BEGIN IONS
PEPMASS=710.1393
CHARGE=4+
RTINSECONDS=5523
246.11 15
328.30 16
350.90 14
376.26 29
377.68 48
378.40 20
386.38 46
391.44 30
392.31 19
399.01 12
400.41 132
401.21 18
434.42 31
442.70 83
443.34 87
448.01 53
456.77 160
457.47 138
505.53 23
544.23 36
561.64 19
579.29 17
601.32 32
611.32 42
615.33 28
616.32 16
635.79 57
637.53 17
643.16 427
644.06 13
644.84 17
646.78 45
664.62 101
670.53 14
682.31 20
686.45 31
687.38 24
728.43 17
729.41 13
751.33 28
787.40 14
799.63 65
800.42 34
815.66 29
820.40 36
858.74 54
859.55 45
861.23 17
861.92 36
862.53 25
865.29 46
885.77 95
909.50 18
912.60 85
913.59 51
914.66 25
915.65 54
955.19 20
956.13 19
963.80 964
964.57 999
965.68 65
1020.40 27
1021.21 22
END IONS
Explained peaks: 915.65 is y8 | 686.45 is y12 2+ | 858.74 is y15 2+ | 963.80 is y17 2+ | 643.16 is y17 3+ | 1020.40 is y18 2+ | 799.63 is b6 | 400.41 is b6 2+ | 912.60 is b7 | 456.77 is b7 2+ | 913.59 is b7 iso1
Ranked matches:
1) IAAGEK[TMT6plex]IPLSQEEITLQGHAFEAR, 99%
Modified residues: a TMT 6/10/11-plex tag on K6
Chemical formula: C123[13C]4H206N33[15N]O39
Mass error: -0.2 ppm
Bonds covered: 5 of 23
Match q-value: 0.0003
Taxon: Homo sapiens
Residues the ladder does not order: I1-K6, P8-L9, S10-E12, E13-L16, Q17-R24

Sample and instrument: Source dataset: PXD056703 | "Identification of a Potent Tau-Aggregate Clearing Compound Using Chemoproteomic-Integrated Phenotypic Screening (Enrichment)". The sample comes from Homo sapiens. The sample: strain: SH-SY5Y; material: cell lysate; extract: streptavidin enrichment of probe-labelled proteins. Protein digestion was performed with trypsin. The peptide ions were fragmented by CID; the mass spectrometer was Orbitrap Fusion Lumos. MS2 resolution: low (0.5 m/z tolerance).